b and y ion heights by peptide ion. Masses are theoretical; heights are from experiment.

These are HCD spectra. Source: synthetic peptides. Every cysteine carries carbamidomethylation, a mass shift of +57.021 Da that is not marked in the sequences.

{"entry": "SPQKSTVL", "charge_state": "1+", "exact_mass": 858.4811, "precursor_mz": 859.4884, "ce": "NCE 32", "mzs": [185.092,313.151,441.246,528.278,547.345,629.325,675.404,728.394,772.456], "intensities": [2203,2783,7617,6221,6099,4319,1060,10000,994], "ion": ["b2+","b3+","b4+","b5+","y5+","b6+","y6+","b7+","y7+"]}

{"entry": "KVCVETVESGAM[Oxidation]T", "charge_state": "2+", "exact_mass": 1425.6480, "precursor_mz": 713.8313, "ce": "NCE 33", "mzs": [120.066,228.171,267.101,338.138,359.184,388.201,395.159,408.718,473.239,482.192,487.270,516.755,545.266,580.784,611.234,616.312,654.302,717.360,816.428,945.471,1032.503,1089.525,1160.562], "intensities": [2100,779,10000,1101,401,1388,391,382,920,1084,1434,268,939,440,516,2308,445,2545,4955,2447,938,2248,2888], "ion": ["y1+","b2+","y2+","y3+","b6++","b3+","y4+","b7++","b8++","y5+","b4+","b9++","b10++","b11++","y6+","b5+","b12++","b6+","b7+","b8+","b9+","b10+","b11+"]}

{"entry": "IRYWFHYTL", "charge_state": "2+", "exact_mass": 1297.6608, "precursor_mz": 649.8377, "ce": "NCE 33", "mzs": [132.102,233.150,270.192,396.213,433.256,452.235,533.272,533.767,584.290,593.296,619.335,766.404,903.462,1066.526,1185.584], "intensities": [225,1204,308,262,218,7134,499,1881,1392,616,1213,10000,6177,501,134], "ion": ["y1+","y2+","b2+","y3+","b3+","b6++","y4+","b7++","b8++","y8++","b4+","b5+","b6+","b7+","y8+"]}

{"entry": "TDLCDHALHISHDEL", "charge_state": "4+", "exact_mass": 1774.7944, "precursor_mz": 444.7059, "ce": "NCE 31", "mzs": [132.102,217.082,467.551,482.886,505.893,513.230,520.581,558.923,586.296,600.262,643.810,713.346,723.825,758.336,813.320,850.405,1034.526], "intensities": [6318,10000,2781,1589,2686,2964,2871,1470,2786,4795,2617,1799,8354,1005,919,1584,1202], "ion": ["y1+","b2+","b12+++","y12+++","b13+++","y4+","y13+++","y14+++","y10++","y5+","y11++","y6+","y12++","b13++","b7+","y7+","y9+"]}

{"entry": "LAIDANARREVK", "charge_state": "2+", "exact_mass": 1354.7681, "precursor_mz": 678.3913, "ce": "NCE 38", "mzs": [147.113,185.128,246.181,472.275,491.283,531.325,555.804,586.331,605.339,621.849], "intensities": [5322,4861,1078,10000,1201,1002,2678,778,990,842], "ion": ["y1+","b2+","y2+","y8++","b9++","y4+","b10++","y10++","b11++","y11++"]}

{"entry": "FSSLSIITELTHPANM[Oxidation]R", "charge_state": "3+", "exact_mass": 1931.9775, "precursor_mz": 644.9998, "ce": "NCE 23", "mzs": [175.119,235.108,322.140,435.224,522.256,542.764,593.288,604.287,635.340,649.830,665.356,706.372,749.888,806.422,806.430,849.946,893.462], "intensities": [775,8423,2079,1002,566,585,2590,1656,1703,6680,1159,3638,10000,2734,2734,7651,2717], "ion": ["y1+","b2+","b3+","b4+","b5+","y9++","y10++","y5+","b6+","y11++","b12++","y12++","y13++","b15++","y14++","y15++","y16++"]}

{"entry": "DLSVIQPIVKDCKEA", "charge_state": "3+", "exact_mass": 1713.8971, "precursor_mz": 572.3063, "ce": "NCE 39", "mzs": [229.118,316.150,347.193,415.219,425.210,481.752,507.223,530.279,622.250,743.900,750.345,849.413,962.498,1059.550,1300.693], "intensities": [8584,2698,1227,211,319,242,2169,4602,1746,275,3933,3684,952,10000,261], "ion": ["b2+","b3+","y3+","b4+","y7++","y8++","y4+","y9++","y5+","y13++","y6+","y7+","y8+","y9+","y11+"]}

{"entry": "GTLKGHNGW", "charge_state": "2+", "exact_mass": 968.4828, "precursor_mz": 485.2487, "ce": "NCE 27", "mzs": [159.076,205.097,262.119,349.672,354.693,376.162,383.204,406.214,456.738,570.242,594.336,698.337,708.379,765.400,811.421], "intensities": [1360,7368,1858,851,4265,1168,10000,3269,640,2976,3467,4631,2018,6294,2522], "ion": ["b2+","y1+","y2+","y6++","b7++","y3+","b8++","y7++","y8++","y5+","b6+","y6+","b7+","b8+","y7+"]}

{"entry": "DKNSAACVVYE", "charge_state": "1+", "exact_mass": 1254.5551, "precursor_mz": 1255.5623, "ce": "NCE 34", "mzs": [244.129,311.124,358.172,410.192,445.204,516.241,587.278,747.309,846.377,945.446,1108.509,1140.535], "intensities": [2708,1508,3958,534,3289,4683,7720,6865,10000,6045,1564,457], "ion": ["b2+","y2+","b3+","y3+","b4+","b5+","b6+","b7+","b8+","b9+","b10+","y10+"]}

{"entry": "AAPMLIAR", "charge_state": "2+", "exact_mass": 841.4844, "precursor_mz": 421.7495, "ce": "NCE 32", "mzs": [143.081,175.119,240.134,246.156,302.186,350.712,359.240,371.175,472.324,484.259,603.365,700.417,771.455], "intensities": [1029,1061,223,679,56,7119,2345,34,10000,40,8677,4548,61], "ion": ["b2+","y1+","b3+","y2+","y5++","y6++","y3+","b4+","y4+","b5+","y5+","y6+","y7+"]}

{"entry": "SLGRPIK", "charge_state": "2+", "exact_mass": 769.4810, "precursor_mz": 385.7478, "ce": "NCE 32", "mzs": [147.113,201.123,207.627,256.153,260.197,285.690,342.232,357.250,414.246,511.299,513.351,570.372,624.383,683.456], "intensities": [1256,848,78,160,146,98,1164,621,579,282,161,10000,752,940], "ion": ["y1+","b2+","b4++","b5++","y2+","y5++","y6++","y3+","b4+","b5+","y4+","y5+","b6+","y6+"]}